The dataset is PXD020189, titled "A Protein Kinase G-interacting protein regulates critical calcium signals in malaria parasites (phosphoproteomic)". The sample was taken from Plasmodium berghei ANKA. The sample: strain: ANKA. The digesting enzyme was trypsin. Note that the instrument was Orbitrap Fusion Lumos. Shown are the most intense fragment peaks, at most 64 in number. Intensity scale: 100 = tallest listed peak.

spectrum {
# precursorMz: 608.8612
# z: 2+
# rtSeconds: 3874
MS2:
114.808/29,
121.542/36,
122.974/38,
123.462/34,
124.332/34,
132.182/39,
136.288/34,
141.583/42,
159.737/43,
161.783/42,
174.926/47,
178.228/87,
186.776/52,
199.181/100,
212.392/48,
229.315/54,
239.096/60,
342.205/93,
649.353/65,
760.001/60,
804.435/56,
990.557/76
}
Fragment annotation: a2 (199.181) | b3 (342.205) | y6 (649.353) | y9 (990.557)
Best candidate: IIDILTISNSK - high, 90%
Modified residues: none
Monoisotopic mass: 1215.7075 Da
Error: +0.3 ppm
Bond coverage: 3 of 10
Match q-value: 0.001
Protein: RNA helicase (PBANKA_1108300, A0A509ALN9)
Protein's organism: Plasmodium berghei
Precursor neutral mass: 1215.708 Da
Order not fixed by the main ion series: T6-K11